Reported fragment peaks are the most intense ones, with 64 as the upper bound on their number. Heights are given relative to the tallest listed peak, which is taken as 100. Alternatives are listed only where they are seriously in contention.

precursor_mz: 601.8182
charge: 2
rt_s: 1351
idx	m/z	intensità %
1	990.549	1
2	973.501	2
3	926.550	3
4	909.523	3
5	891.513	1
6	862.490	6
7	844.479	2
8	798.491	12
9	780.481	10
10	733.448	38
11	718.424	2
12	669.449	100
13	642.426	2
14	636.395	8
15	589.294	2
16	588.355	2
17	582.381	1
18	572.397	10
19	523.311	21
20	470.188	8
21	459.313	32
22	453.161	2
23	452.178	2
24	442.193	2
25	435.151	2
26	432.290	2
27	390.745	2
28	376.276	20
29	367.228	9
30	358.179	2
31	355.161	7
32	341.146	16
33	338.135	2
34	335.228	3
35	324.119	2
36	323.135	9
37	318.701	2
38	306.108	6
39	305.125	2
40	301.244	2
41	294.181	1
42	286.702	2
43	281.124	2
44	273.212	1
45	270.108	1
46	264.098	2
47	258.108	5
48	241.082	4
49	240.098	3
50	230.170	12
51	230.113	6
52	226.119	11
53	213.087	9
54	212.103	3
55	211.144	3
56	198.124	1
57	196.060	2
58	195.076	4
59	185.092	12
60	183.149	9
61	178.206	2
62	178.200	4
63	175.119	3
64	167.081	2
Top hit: DPQEPIM[+15.9949]K[+229.1629]
Confidence in the match: confident, 99%
Mods: oxidation on M7 and a TMT 6/10/11-plex tag on K8
Elemental formula: C49[13C]4H88N11[15N]O17S
Calculated monoisotopic mass: 1201.6216 Da
Intensity explained: 76%
Backbone bonds with an ion: 6 of 7
Observed mass: 1201.622 Da
Peak identities:
185.092 a2
195.076 b2-H2O
213.087 b2
230.170 cleaved tag
323.135 b3-H2O
324.119 b3-NH3
335.228 y4-CH4SO++
341.146 b3
355.161 int PQE
358.179 int PIM[+15.9949]
367.228 y4++
376.276 y1
442.193 a4
452.178 b4-H2O
453.161 b4-NH3
459.313 y2-CH4SO
470.188 b4
523.311 y2
572.397 y3-CH4SO
636.395 y3
669.449 y4-CH4SO
733.448 y4
798.491 y5-CH4SO
844.479 y5-H2O
862.490 y5
926.550 y6-CH4SO
990.549 y6

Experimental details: Sample source (organism): Mus musculus. Conditions of this sample: run type: fraction series; material: liver; genotype: Hlcs floxed; time: 24 h fasted; tmt mix: eGFP-injected control and iCre-injected Hlcs liver knockout; fraction: 2. The digesting enzyme was trypsin. Instrument and fragmentation method: Orbitrap Fusion Lumos, HCD.